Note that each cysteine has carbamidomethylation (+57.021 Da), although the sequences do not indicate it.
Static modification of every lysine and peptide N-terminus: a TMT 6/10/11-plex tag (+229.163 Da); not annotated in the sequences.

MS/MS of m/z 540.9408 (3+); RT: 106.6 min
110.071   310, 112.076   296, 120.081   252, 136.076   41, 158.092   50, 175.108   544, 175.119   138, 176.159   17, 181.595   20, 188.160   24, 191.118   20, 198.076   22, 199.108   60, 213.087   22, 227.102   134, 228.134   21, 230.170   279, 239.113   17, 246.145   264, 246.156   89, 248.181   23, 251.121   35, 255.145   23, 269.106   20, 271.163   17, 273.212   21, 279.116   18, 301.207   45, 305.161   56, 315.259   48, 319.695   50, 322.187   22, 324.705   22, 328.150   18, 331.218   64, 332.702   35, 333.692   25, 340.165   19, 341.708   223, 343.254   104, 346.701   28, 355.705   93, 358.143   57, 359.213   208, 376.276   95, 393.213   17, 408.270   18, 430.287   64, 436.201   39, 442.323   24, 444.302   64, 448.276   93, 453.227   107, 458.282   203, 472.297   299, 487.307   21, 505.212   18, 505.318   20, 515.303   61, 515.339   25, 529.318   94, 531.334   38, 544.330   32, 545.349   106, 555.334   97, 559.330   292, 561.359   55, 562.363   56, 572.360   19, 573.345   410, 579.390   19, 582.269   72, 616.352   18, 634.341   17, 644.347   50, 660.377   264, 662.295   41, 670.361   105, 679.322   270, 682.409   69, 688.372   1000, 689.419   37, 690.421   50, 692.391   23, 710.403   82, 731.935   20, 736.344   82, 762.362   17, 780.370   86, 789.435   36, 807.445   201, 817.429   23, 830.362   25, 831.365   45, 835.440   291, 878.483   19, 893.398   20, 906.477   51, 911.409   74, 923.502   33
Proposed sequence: LETHMTPEMFR
ID confidence: near certain
Calculated monoisotopic mass: 1619.8003 Da; Bonds covered: 10 of 10; Neutral mass: 1619.801 Da; Residues the ladder does not order: none
Assignments:
mz,ion
110.071,imm. H
120.081,imm. F
158.092,y1-17
175.119,y1
230.170,intact tag
305.161,y2-17
315.259,a1
322.187,y2
328.150,int(TPE)
340.165,y5^2+
343.254,b1
346.701,b4-18^2+
355.705,b4^2+
358.143,int(PEM)
436.201,y3-17
444.302,a2
453.227,y3
472.297,b2
505.212,int(PEMF)
545.349,a3
555.334,b3-18
573.345,b3
582.269,y4
662.295,y5-17
679.322,y5
682.409,a4
692.391,b4-18
710.403,b4
762.362,y6-18
780.370,y6
893.398,y7-18
911.409,y7

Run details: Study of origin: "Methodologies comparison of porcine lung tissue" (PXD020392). The biological source of the sample is Sus scrofa domesticus. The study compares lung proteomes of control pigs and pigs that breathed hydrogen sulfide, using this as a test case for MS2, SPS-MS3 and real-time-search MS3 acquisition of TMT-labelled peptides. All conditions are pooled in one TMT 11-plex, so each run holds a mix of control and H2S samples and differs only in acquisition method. Conditions of this sample: material: lung tissue; tmt mix: control and hydrogen sulfide inhalation lung samples; fraction: fraction 4. Proteins were proteolysed with trypsin. Recorded with HCD fragmentation (instrument: Orbitrap Fusion Lumos).